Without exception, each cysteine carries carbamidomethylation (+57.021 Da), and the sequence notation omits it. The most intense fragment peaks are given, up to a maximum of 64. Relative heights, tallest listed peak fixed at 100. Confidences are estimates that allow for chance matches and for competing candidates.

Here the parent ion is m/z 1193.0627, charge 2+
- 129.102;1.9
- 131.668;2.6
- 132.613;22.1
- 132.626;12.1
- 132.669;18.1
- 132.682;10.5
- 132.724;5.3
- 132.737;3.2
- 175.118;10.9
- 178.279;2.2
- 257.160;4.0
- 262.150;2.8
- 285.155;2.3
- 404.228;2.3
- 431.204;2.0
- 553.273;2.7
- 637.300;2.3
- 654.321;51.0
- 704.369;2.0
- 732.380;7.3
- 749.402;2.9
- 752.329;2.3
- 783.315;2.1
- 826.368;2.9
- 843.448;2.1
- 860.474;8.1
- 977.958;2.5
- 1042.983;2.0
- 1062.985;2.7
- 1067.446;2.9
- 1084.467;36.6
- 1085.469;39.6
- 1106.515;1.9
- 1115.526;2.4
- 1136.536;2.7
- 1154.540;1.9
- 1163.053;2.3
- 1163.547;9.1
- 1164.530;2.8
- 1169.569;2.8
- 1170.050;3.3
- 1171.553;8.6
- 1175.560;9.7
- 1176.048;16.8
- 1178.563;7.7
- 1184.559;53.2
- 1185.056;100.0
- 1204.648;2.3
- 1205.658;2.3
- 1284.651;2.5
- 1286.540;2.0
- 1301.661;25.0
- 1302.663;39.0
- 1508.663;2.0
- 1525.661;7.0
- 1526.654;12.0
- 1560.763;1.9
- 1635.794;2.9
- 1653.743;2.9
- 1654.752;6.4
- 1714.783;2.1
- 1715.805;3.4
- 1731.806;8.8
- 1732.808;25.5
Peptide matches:
- GGGLFGSRKPAASDSGNGDTYQSR (90%)
Modifications: none
Elemental formula: C98H153N33O37
Monoisotopic mass: 2384.1105 Da
Precursor error: +0.1 ppm
Backbone bonds with an ion: 9 of 23
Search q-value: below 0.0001
Taxon: Mus musculus
Order not fixed by the main ion series: G1-L4, F5-R8, P10-D14, S15-N17, G18-D19, Y21-Q22
Ion assignments:
- 129.102;1.9 "none"
- 131.668;2.6 "none"
- 132.613;22.1 "none"
- 132.626;12.1 "none"
- 132.669;18.1 "none"
- 132.682;10.5 "none"
- 132.724;5.3 "none"
- 132.737;3.2 "none"
- 175.118;10.9 "y1"
- 178.279;2.2 "none"
- 257.160;4.0 "a4"
- 262.150;2.8 "y2"
- 285.155;2.3 "b4"
- 404.228;2.3 "none"
- 431.204;2.0 "none"
- 553.273;2.7 "y4"
- 637.300;2.3 "y5-17"
- 654.321;51.0 "y5"
- 704.369;2.0 "none"
- 732.380;7.3 "b8"
- 749.402;2.9 "none"
- 752.329;2.3 "y6-17"
- 783.315;2.1 "none"
- 826.368;2.9 "y7"
- 843.448;2.1 "b9-17"
- 860.474;8.1 "b9"
- 977.958;2.5 "none"
- 1042.983;2.0 "none"
- 1062.985;2.7 "none"
- 1067.446;2.9 "y10-17"
- 1084.467;36.6 "y10"
- 1085.469;39.6 "y10 M+1"
- 1106.515;1.9 "none"
- 1115.526;2.4 "none"
- 1136.536;2.7 "none"
- 1154.540;1.9 "none"
- 1163.053;2.3 "none"
- 1163.547;9.1 "none"
- 1164.530;2.8 "none"
- 1169.569;2.8 "none"
- 1170.050;3.3 "none"
- 1171.553;8.6 "none"
- 1175.560;9.7 "none"
- 1176.048;16.8 "none"
- 1178.563;7.7 "none"
- 1184.559;53.2 "prec-17^2"
- 1185.056;100.0 "prec-17^2 M+1"
- 1204.648;2.3 "none"
- 1205.658;2.3 "none"
- 1284.651;2.5 "none"
- 1286.540;2.0 "none"
- 1301.661;25.0 "b14"
- 1302.663;39.0 "b14 M+1"
- 1508.663;2.0 "none"
- 1525.661;7.0 "y15"
- 1526.654;12.0 "y15 M+1"
- 1560.763;1.9 "none"
- 1635.794;2.9 "none"
- 1653.743;2.9 "y16"
- 1654.752;6.4 "none"
- 1714.783;2.1 "b19-17"
- 1715.805;3.4 "none"
- 1731.806;8.8 "b19"
- 1732.808;25.5 "none"

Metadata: In terms of species, the sample is from Mus musculus. Adult mouse testis lysate in nondenaturing buffer; IP with anti-SMG6, anti-SMG7 or rabbit IgG on Dynabeads Protein G; washed; nanoLC (C18, 30 min gradient) Orbitrap MS with HCD data-dependent acquisition. Cleaved with trypsin. The instrument was LTQ Orbitrap Elite, and the fragmentation method was HCD.